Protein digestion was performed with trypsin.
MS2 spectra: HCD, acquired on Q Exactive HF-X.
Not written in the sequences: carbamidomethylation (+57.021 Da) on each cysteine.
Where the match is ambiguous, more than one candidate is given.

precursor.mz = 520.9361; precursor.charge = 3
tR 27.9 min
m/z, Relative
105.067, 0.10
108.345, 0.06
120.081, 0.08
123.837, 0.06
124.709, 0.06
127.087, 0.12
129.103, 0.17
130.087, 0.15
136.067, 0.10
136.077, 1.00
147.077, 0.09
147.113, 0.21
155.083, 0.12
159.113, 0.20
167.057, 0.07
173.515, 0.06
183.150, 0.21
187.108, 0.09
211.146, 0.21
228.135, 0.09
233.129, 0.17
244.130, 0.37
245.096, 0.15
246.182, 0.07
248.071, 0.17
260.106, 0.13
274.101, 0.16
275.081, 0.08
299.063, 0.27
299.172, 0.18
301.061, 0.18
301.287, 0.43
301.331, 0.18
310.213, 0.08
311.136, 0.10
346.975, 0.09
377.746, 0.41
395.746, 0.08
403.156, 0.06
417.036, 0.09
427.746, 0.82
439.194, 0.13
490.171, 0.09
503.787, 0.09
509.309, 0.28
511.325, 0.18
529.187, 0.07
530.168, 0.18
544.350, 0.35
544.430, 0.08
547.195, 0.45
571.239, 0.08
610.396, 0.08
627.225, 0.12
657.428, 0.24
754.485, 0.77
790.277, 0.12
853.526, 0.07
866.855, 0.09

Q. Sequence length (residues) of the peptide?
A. It has 14 residues.

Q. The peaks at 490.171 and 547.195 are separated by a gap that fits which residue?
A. Gap: 57.024 | Match: glycine (G) | Residue mass: 57.021

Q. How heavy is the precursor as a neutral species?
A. Evaluating 3 × (m/z − 1.00728) gives 1559.786 Da.

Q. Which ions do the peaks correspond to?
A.
internal GP-CO	127.087
y(1)-H2O	129.103
y(1)-NH3	130.087
imm(Y)	136.077
y(1)	147.113
internal GP	155.083
y(3)^2+	159.113
internal PL-CO	183.150
internal PL	211.146
internal VQ	228.135
y(2)	246.182
b(2)	248.071
internal CN	275.081
internal VQA	299.172
internal PLV	310.213
y(7)^2+	377.746
b(4)	490.171
internal PLVQA	509.309
b(5)-H2O	529.187
b(5)-NH3	530.168
y(5)	544.350
b(5)	547.195
b(6)-NH3	627.225
y(6)	657.428
y(7)	754.485

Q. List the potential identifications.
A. SCNQGPYPLVQAVK [secure]

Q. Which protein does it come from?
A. Chitinase-3-like protein 2 (CHI3L2, Q15782), residues 371 to 384.